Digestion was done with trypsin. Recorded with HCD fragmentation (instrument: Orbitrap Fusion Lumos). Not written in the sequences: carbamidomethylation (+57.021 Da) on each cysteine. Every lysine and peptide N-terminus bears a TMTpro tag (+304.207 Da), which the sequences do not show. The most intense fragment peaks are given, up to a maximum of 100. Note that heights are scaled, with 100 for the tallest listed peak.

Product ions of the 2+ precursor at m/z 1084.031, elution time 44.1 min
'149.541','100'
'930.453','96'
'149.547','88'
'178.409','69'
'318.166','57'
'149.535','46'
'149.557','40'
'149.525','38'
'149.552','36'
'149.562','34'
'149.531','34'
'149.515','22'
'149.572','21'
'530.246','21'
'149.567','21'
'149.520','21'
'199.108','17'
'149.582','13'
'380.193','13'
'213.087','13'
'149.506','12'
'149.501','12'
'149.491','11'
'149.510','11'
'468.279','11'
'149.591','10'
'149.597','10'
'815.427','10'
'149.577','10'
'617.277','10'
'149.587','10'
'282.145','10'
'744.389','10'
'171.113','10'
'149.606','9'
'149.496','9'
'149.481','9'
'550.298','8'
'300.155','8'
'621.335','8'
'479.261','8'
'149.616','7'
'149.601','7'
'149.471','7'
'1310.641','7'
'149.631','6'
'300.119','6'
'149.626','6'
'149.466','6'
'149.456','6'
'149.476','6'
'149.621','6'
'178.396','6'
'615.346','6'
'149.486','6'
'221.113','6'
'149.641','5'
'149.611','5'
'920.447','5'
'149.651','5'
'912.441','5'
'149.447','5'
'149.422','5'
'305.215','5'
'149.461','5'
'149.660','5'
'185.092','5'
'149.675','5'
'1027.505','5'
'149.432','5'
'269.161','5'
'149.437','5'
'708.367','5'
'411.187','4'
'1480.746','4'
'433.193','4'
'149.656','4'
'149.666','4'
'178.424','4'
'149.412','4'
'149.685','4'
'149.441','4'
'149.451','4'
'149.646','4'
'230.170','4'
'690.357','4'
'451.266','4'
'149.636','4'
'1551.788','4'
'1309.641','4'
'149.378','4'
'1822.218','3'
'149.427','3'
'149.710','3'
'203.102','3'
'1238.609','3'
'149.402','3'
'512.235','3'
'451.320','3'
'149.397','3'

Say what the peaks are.
221.113 (y2) | 318.166 (y3) | 433.193 (y4) | 530.246 (y5) | 617.277 (y6) | 468.279 (b1) | 615.346 (b2) | 744.389 (b3) | 815.427 (b4) | 930.453 (b5) | 1027.505 (b6) | 1309.641 (b9) | 203.102 (y2-H2O) | 300.155 (y3-H2O) | 512.235 (y5-H2O) | 912.441 (b5-H2O) | 300.119 (int(SPD)) | 380.193 (int(PPGQ)) | 411.187 (int(PDPT)) | 479.261 (int(PPGQV)) | 550.298 (int(PPGQVA)) | 305.215 (intact tag)

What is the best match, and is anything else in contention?
#1 YFEADPPGQVAASPDPTT (prob. 99%)

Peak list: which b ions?
b1, b2, b3, b4, b5, b6 and b9.